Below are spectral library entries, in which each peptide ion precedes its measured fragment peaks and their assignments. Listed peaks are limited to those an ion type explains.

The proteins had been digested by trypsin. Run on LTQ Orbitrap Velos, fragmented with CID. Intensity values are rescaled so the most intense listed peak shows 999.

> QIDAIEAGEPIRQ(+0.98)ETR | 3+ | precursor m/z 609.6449
- (224.1379, 40) [b(2)-H2O]
- (276.1658, 241) [y(2)]
- (314.1696, 30) [internal AIE]
- (339.1644, 50) [b(3)-H2O]
- (340.1467, 37) [b(3)-NH3]
- (410.2015, 47) [b(4)-H2O]
- (411.1854, 198) [b(4)-NH3]
- (450.7465, 177) [y(7)^2+]
- (523.2866, 46) [b(5)-H2O]
- (524.2689, 310) [b(5)-NH3]
- (543.7769, 274) [y(9)^2+]
- (579.2973, 450) [y(10)^2+]
- (634.8138, 45) [y(11)-H2O^2+]
- (643.8178, 999) [y(11)^2+]
- (652.3290, 88) [b(6)-H2O]
- (653.3160, 80) [b(6)-NH3]
- (700.3604, 361) [y(12)^2+]
- (724.3485, 51) [b(7)-NH3]
- (735.8774, 154) [y(13)^2+]
- (767.3776, 475) [b(14)-H2O^2+]
- (793.3920, 645) [y(14)^2+]
- (909.4247, 52) [b(9)-H2O]
Assignment confidence: good, 85%

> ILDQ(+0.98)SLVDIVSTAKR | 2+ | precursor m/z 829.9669
- (303.2141, 29) [y(2)]
- (332.1091, 32) [internal DQ(+0.98)S]
- (342.2014, 75) [b(3)]
- (358.1583, 30) [internal LDQ(+0.98)]
- (374.2491, 52) [y(3)]
- (471.2456, 47) [b(4)]
- (475.2990, 115) [y(4)]
- (540.2662, 89) [b(5)-H2O]
- (558.2738, 122) [b(5)]
- (562.3293, 586) [y(5)]
- (594.8452, 100) [y(11)^2+]
- (643.3663, 47) [a(6)]
- (650.3655, 136) [y(12)-H2O^2+]
- (653.3501, 86) [b(6)-H2O]
- (659.3701, 412) [y(12)^2+]
- (661.3972, 552) [y(6)]
- (671.3588, 157) [b(6)]
- (716.8839, 536) [y(13)^2+]
- (752.4190, 73) [b(7)-H2O]
- (770.4301, 142) [b(7)]
- (773.4276, 154) [y(14)^2+]
- (774.4838, 666) [y(7)]
- (867.4449, 79) [b(8)-H2O]
- (885.4543, 295) [b(8)]
- (889.5078, 999) [y(8)]
- (970.5717, 31) [y(9)-H2O]
- (980.5322, 36) [b(9)-H2O]
- (988.5758, 738) [y(9)]
- (998.5402, 89) [b(9)]
- (1097.6022, 69) [b(10)]
- (1101.6602, 261) [y(10)]
- (1188.6925, 235) [y(11)]
- (1317.7340, 29) [y(12)]
- (1432.7584, 112) [y(13)]
Assignment confidence: firm, 99%

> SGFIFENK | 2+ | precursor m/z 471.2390
- (120.0802, 36) [imm F]
- (244.1284, 31) [y(2)-NH3]
- (261.1554, 113) [y(2)]
- (292.1279, 500) [b(3)]
- (318.1802, 37) [internal GFI]
- (373.1685, 39) [y(3)-NH3]
- (377.2172, 212) [a(4)]
- (390.1970, 163) [y(3)]
- (399.2117, 442) [y(6)^2+]
- (405.2115, 576) [b(4)]
- (520.2380, 85) [y(4)-NH3]
- (537.2650, 999) [y(4)]
- (552.2802, 150) [b(5)]
- (650.3486, 732) [y(5)]
- (681.3214, 115) [b(6)]
- (795.3693, 30) [b(7)]
- (797.4161, 173) [y(6)]
Assignment confidence: firm, 99%

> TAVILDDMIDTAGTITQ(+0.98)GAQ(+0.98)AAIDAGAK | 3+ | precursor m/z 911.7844
- (346.2062, 151) [y(4)]
- (385.2421, 101) [b(4)]
- (461.2345, 801) [y(5)]
- (498.3300, 132) [b(5)]
- (574.3179, 838) [y(6)]
- (602.2973, 109) [y(13)^2+]
- (645.3541, 999) [y(7)]
- (700.3469, 92) [y(15)-H2O^2+]
- (709.3542, 85) [y(15)^2+]
- (716.3922, 637) [y(8)]
- (737.8691, 148) [y(16)^2+]
- (773.3904, 92) [y(17)^2+]
- (823.9139, 88) [y(18)^2+]
- (845.4341, 478) [y(9)]
- (859.4202, 166) [b(8)]
- (881.4293, 182) [y(19)^2+]
- (972.5070, 417) [b(9)]
- (973.4973, 877) [y(11)]
- (1087.5378, 146) [b(10)]
- (1102.5356, 160) [y(12)]
- (1118.5139, 166) [y(23)^2+]
- (1175.0680, 170) [y(24)^2+]
- (1188.5734, 204) [b(11)]
- (1203.5814, 381) [y(13)]
- (1222.5948, 90) [y(25)-H2O^2+]
- (1241.6085, 198) [b(12)-H2O]
- (1259.6132, 437) [b(12)]
- (1316.6442, 122) [b(13)]
- (1417.6829, 140) [b(14)]
- (1512.7581, 252) [b(15)-H2O]
- (1530.7605, 199) [b(15)]
Assignment confidence: firm, 99%